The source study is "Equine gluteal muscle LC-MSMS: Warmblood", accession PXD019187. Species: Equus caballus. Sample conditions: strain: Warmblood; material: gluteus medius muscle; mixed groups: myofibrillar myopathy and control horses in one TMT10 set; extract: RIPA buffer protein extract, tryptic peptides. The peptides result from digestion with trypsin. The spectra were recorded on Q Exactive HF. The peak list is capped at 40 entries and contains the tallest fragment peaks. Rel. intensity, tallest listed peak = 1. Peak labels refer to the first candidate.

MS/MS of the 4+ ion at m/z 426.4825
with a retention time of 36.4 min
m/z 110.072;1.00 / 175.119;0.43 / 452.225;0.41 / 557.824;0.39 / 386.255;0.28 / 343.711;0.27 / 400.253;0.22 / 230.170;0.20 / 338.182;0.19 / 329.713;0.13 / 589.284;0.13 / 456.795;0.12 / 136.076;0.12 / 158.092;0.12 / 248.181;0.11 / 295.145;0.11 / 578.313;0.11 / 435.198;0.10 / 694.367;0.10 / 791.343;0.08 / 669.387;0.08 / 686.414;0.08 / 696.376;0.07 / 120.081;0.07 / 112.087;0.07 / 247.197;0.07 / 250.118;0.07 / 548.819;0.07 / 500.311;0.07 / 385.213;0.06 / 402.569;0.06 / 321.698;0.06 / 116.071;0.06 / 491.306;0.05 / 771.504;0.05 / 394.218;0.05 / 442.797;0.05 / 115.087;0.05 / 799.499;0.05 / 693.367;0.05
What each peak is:
y1 +R: 175.12
y2 +Y: 338.18
y3 +N: 452.23
y4 +H: 589.28
y4^2+: 295.15
y6 +SD: 791.34
b4: 686.41
b4^2+: 343.71
b5 +I: 799.50
b5^2+: 400.25
b6^2+ +L: 456.80
b7^2+ +S: 500.31
b8^2+ +D: 557.82
y1-NH3: 158.09
y3-NH3: 435.20
b4-NH3: 669.39
b7-H2O^2+: 491.31
b8-H2O^2+: 548.82
a5: 771.50
immonium H: 110.07
immonium R-NH3: 112.09
immonium Y: 136.08
intact tag: 230.17
Suggested sequence: [TMT6plex]-RATQILSDHNYR 99%
PTMs: a TMT 6/10/11-plex tag on the N-terminus | Molecular formula: C70[13C]4H120N23[15N]O22 | Precursor mass error: -6.1 ppm | Protein match: Nebulin (NEB, F6U1P4) | Position in protein: 2676-2687 | Taxon: Equus caballus | Order not shown by the fragments: R1-Q4